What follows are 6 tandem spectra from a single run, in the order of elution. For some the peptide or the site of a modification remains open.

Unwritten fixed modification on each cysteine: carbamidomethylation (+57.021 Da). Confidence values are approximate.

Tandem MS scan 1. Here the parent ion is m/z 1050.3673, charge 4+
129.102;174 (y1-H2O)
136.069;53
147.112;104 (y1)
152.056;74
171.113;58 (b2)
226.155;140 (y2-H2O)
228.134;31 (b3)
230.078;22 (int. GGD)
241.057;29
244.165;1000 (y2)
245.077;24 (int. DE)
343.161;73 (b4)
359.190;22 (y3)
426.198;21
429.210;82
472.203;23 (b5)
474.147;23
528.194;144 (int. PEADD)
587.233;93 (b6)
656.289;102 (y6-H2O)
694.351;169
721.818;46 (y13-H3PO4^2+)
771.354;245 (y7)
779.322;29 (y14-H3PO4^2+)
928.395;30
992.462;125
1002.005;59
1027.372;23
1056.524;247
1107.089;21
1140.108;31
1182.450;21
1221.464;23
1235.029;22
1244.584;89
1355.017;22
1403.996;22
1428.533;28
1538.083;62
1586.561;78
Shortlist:
* LGGDEDGYEEEEDENS(ph)RQS(ph)EDDDS(ph)ETEKPEADDPK [outside chance, 20%]
* LGGDEDGY(ph)EEEEDENSRQS(ph)EDDDS(ph)ETEKPEADDPK [outside chance, 20%]
* LGGDEDGY(ph)EEEEDENS(ph)RQSEDDDS(ph)ETEKPEADDPK [outside chance, 20%]
* LGGDEDGYEEEEDENS(ph)RQS(ph)EDDDSET(ph)EKPEADDPK [outside chance, 10%]
Neutral mass: 4197.440 Da

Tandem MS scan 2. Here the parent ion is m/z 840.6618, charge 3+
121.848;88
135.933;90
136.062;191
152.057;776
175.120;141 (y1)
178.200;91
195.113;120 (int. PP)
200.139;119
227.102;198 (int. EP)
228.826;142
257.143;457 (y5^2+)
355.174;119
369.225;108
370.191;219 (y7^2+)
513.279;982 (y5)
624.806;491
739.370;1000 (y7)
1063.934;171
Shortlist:
* EEGPPPPS(ph)PDGASS(ph)DAEPEPPSGR at M+1 [outside chance, 30%]
* EEGPPPPS(ph)PDGAS(ph)SDAEPEPPSGR at M+1 [outside chance, 25%]
* EEGPPPPSPDGAS(ph)S(ph)DAEPEPPSGR at M+1 [outside chance, 10%]
Neutral mass: 2518.964 Da (M+1 peak)

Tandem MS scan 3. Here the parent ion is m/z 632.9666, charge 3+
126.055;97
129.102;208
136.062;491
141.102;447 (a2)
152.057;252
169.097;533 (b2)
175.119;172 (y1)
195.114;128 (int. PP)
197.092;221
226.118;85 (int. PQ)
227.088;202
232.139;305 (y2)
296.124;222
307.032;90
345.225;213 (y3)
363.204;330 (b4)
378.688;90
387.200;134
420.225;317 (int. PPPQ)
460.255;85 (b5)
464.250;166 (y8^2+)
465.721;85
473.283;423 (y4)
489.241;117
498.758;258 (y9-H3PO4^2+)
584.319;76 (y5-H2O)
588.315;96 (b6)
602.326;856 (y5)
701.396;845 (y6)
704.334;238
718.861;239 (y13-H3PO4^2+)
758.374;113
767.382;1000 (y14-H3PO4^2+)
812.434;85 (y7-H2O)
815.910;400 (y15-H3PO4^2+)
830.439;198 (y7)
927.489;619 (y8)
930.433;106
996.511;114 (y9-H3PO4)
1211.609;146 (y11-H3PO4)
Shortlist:
* PAPPPQSQS(ph)PEVEQLGR [secure, 98%]
Modifications: phosphorylation on S9
Formula: C78H126N23O30P
Bonds covered: 12 of 16
Neutral mass: 1895.878 Da
Order not shown by the fragments: P1-A2, S7-S9

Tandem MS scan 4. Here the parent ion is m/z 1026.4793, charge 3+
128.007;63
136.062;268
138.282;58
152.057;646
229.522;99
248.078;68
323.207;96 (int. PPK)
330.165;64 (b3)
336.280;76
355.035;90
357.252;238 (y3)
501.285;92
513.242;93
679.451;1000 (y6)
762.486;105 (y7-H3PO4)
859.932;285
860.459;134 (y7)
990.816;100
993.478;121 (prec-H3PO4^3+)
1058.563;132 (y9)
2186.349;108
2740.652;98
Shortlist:
* ESLTEAEVATEKEGEDGDQPTT(ph)PPKPLK at M+1 [uncertain, 60%]
Neutral mass: 3076.416 Da (M+1 peak)

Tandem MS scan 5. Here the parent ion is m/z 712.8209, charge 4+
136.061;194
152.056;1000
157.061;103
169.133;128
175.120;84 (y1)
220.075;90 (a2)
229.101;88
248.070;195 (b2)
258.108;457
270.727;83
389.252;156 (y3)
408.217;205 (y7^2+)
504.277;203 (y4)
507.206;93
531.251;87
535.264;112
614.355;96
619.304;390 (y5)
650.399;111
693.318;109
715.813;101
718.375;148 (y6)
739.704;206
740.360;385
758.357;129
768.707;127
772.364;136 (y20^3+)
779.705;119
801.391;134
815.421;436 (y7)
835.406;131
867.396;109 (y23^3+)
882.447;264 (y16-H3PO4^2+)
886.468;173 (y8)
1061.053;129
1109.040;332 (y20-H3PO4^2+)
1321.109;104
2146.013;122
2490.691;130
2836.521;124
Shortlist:
* SCTPSPDQISHRAS(ph)LEDAPVDDLTR at M+1 [uncertain, 50%]
* SCTPSPDQIS(ph)HRASLEDAPVDDLTR at M+1 [outside chance, 30%]
* SCTPS(ph)PDQISHRASLEDAPVDDLTR at M+1 [outside chance, 5%]
Neutral mass: 2847.254 Da (M+1 peak)

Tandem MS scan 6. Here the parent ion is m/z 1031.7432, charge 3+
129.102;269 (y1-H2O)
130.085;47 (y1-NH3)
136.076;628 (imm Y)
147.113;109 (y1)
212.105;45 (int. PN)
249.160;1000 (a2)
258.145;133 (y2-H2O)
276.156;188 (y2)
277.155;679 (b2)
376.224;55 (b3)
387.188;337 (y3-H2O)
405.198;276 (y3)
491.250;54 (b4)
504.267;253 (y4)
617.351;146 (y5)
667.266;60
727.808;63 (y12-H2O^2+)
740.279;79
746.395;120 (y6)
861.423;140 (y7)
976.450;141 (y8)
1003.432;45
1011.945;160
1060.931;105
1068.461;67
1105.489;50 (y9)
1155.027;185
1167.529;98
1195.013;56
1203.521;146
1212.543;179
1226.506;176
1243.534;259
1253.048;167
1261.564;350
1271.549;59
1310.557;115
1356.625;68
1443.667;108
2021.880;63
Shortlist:
* YLVDGT(ph)KPNAGS(ph)EEISS(ph)EDDELVEEK [uncertain, 40%]
* YLVDGT(ph)KPNAGS(ph)EEIS(ph)SEDDELVEEK [outside chance, 30%]
* YLVDGT(ph)KPNAGSEEIS(ph)S(ph)EDDELVEEK [outside chance, 15%]
* YLVDGTKPNAGS(ph)EEIS(ph)S(ph)EDDELVEEK [outside chance, 10%]
Neutral mass: 3092.208 Da

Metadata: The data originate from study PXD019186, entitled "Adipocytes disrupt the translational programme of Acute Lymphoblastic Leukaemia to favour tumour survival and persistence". Biological source: Homo sapiens. The study asks how bone marrow adipocytes change the signalling of acute lymphoblastic leukaemia cells. Nalm-6 cells were co-cultured with 3T3-L1 adipocytes or pre-adipocytes for 24 or 72 h, then profiled by label-free phosphoproteomics. There were two biological replicates per condition, each injected twice. Conditions of this sample: strain: Nalm-6; material: leukaemia cells isolated from co-culture; health: acute lymphoblastic leukaemia; medium: RPMI 1640 with 10% FBS; extract: phosphopeptides (TiO2 enrichment). Enzyme: trypsin. What were the spectra measured on? Q Exactive.